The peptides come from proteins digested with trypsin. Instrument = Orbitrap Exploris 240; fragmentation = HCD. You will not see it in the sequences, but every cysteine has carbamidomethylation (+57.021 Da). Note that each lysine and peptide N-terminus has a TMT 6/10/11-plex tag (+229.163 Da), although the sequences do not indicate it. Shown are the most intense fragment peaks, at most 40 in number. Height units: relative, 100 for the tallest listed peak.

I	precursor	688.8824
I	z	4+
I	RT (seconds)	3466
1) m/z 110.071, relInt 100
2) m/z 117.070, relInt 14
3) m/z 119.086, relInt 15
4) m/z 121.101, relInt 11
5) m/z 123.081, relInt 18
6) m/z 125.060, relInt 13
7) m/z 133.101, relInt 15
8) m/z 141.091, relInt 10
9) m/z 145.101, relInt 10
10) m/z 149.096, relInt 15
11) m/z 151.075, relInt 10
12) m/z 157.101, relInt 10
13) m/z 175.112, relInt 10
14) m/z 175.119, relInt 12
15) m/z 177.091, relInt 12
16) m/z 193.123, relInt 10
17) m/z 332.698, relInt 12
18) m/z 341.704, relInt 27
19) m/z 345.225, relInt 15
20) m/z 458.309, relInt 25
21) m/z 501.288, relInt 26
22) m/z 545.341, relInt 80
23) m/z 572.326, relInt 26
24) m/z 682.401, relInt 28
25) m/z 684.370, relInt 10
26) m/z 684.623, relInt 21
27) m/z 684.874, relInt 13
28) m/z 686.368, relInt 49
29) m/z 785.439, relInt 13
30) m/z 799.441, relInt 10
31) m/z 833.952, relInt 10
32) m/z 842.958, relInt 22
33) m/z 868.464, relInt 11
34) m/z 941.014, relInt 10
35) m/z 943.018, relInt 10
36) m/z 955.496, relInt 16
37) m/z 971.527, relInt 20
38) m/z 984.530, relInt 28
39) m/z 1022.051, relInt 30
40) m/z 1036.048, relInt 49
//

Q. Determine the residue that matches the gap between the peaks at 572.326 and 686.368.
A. The spacing of 114.042 matches asparagine (N), whose residue mass is 114.043.

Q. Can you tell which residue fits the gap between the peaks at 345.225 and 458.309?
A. The peaks are 113.084 apart, matching leucine or isoleucine (L/I) with residue mass 113.084.

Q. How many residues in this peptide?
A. Number of residues: 24.

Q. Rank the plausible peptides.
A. DGVANVSIEDRVISLSGEHSIIGR
ID confidence: 0.99

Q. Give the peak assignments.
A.
mz,ion
175.119,y1
345.225,y3
458.309,y4
545.341,y5
682.401,y6
341.704,y6²⁺
868.464,y8
955.496,y9
941.014,y17²⁺
984.530,y18²⁺
501.288,b3
572.326,b4
686.368,b5
785.439,b6
799.441,b13²⁺
842.958,b14²⁺
943.018,b16²⁺
971.527,b17²⁺
1036.048,b18²⁺
332.698,y6-H2O²⁺
833.952,b14-H2O²⁺
684.370,precursor-H2O⁴⁺
684.623,precursor-NH3⁴⁺
110.071,H immonium
684.874,precursor-NH3⁴⁺ 13C

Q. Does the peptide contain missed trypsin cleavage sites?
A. 1, after R11.